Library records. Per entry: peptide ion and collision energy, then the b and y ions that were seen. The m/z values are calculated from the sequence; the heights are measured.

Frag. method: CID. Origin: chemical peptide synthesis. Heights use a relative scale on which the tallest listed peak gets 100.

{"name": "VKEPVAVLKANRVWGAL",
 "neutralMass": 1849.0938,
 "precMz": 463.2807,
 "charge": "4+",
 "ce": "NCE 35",
 "mass_to_charge": [132.102,203.139,228.171,260.160,277.171,312.689,345.890,351.208,357.213,362.224,408.230,409.584,418.766,433.263,435.938,446.240,454.266,466.286,468.961,482.813,498.637,507.796,530.987,541.651,545.308,549.995,553.334,564.338,573.674,575.353,584.349,613.872,624.372,649.391,701.409,723.440,747.451,795.978,824.488,836.524,886.489],
 "rel_int": [1,1,1,1,1,1,1,1,1,1,1,1,1,3,1,1,2,1,1,1,1,1,3,1,1,5,1,7,100,1,1,3,1,10,1,1,1,1,1,1,1],
 "label": ["y1","y2","b2","y3","b5++","b6++","b10+++","y6++","b3","b7++","y7++","y11+++","b8++","y12+++","b12+++","y4","b4","y13+++","b13+++","b9++","y14+++","y9++","b14+++","y15+++","y5","b15+++","b5","y10++","b16+++","b11++","y16+++","y11++","b6","y12++","y6","b7","y14++","b14++","b15++","b8","y8"]}

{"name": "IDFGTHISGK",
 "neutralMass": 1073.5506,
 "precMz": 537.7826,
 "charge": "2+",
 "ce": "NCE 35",
 "mass_to_charge": [147.113,204.134,229.118,271.158,291.166,321.682,350.193,376.187,392.703,404.250,423.727,433.208,464.730,481.241,541.309,642.357,671.315,699.378,784.399,846.447,871.431,928.452,961.474],
 "rel_int": [1,4,16,1,14,1,2,18,2,10,100,3,5,31,1,10,5,23,9,33,3,31,9],
 "label": ["y1","y2","b2","y5++","y3","y6++","y7++","b3","b7++","y4","y8++","b4","b9++","y9++","y5","y6","b6","y7","b7","y8","b8","b9","y9"]}

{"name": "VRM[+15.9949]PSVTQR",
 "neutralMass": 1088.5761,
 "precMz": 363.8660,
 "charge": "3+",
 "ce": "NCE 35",
 "mass_to_charge": [152.092,175.119,202.616,250.636,252.150,256.177,294.152,295.666,303.178,343.686,394.210,403.212,404.225,417.711,458.239,495.761,500.265,503.294,587.297,590.326,686.365,687.378,787.413],
 "rel_int": [1,6,16,3,6,3,81,1,19,89,9,10,100,4,10,22,2,78,9,1,6,3,1],
 "label": ["y2++","y1","y3++","b4++","y4++","b2","b5++","y5++","y2","b6++","b7++","b3","y3","y7++","b8++","y8++","b4","y4","b5","y5","b6","y6","b7"]}

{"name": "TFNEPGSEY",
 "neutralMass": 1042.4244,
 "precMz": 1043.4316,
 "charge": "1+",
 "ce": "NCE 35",
 "mass_to_charge": [311.124,363.166,398.156,455.177,492.209,552.230,589.262,646.283,681.273,733.315,795.316,862.358,942.384],
 "rel_int": [1,1,1,1,2,100,1,2,5,9,7,42,1],
 "label": ["y2","b3","y3","y4","b4","y5","b5","b6","y6","b7","y7","b8","y8"]}

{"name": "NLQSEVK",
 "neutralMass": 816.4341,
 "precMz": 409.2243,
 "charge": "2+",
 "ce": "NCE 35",
 "mass_to_charge": [147.113,228.134,246.181,295.661,352.203,356.193,375.224,443.225,462.256,572.267,590.314,671.336,703.398],
 "rel_int": [4,26,8,2,11,8,3,1,21,6,100,5,3],
 "label": ["y1","b2","y2","y5++","y6++","b3","y3","b4","y4","b5","y5","b6","y6"]}

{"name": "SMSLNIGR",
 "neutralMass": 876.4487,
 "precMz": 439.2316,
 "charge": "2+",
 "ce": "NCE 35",
 "mass_to_charge": [175.119,219.080,230.137,232.140,286.679,306.112,330.195,345.224,395.716,419.196,459.267,533.239,572.352,646.323,659.383,703.344,790.424],
 "rel_int": [1,27,1,10,1,6,3,6,3,3,19,2,11,3,100,1,1],
 "label": ["y1","b2","y4++","y2","y5++","b3","y6++","y3","y7++","b4","y4","b5","y5","b6","y6","b7","y7"]}